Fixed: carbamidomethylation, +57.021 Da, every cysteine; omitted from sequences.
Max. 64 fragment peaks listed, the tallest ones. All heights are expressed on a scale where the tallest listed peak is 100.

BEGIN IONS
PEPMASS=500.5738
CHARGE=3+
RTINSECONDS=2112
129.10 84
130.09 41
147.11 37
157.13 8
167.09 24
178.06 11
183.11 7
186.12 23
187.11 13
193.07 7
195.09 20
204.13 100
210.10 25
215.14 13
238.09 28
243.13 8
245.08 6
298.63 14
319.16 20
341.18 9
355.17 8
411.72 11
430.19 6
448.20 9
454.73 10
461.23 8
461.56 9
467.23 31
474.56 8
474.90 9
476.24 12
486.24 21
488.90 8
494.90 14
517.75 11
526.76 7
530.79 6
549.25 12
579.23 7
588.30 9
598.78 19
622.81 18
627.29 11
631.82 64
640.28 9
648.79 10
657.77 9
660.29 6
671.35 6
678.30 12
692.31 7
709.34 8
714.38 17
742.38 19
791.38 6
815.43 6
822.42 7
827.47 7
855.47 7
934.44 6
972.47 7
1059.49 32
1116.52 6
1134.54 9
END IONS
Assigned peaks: y1 at 147.11 | y2 at 204.13 | y3 at 319.16 | y4 at 448.20 | y5 at 549.25 | y6 at 678.30 | y7 at 791.38 | y9^2+ at 530.79 | y10^2+ at 588.30 | y11^2+ at 631.82 | b2 at 238.09 | b5^2+ at 298.63 | b6 at 709.34 | b6^2+ at 355.17 | b7 at 822.42 | b7^2+ at 411.72 | b8^2+ at 476.24 | b9^2+ at 526.76 | b11^2+ at 648.79 | y1-H2O at 129.10 | y1-NH3 at 130.09 | y2-H2O at 186.12 | y2-NH3 at 187.11 | y4-H2O at 430.19 | y6-H2O at 660.29 | y11-H2O^2+ at 622.81 | b5-NH3 at 579.23 | b6-NH3 at 692.31 | b8-NH3 at 934.44 | b8-H2O^2+ at 467.23 | b9-H2O^2+ at 517.75 | b11-NH3^2+ at 640.28 | a2 at 210.10 | p-NH3^3+ at 494.90 | int LE-CO at 215.14 | int LE at 243.13 | int ED at 245.08
Candidates:
  (carb)-GHSDRLLETEDGK, probability 85%
Modifications: carbamylation on the N-terminus; Molecular formula: C60H98N20O25; Calculated monoisotopic mass: 1498.7012 Da; Explained intensity: 69%; Backbone bonds with an ion: 11 of 12; From protein: DNA replication licensing factor MCM4 (LOC113503128, A0A7E5WIZ7); Protein positions: 420-432; Observed mass: 1498.700 Da

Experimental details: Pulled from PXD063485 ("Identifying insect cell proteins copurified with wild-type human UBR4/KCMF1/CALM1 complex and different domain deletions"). Source organism: Trichoplusia ni. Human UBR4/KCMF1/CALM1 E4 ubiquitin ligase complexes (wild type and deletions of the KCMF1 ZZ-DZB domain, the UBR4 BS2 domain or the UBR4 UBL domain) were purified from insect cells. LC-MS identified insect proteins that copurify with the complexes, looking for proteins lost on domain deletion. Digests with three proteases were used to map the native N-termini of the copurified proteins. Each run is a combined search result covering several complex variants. Recorded for this sample: strain: High Five cells; material: purified recombinant human UBR4/KCMF1/CALM1 complex with copurified insect proteins; extract: HisTrap affinity and size-exclusion purification. Digestion enzyme: trypsin. MS instrument: Orbitrap Exploris 480 | fragmentation: HCD.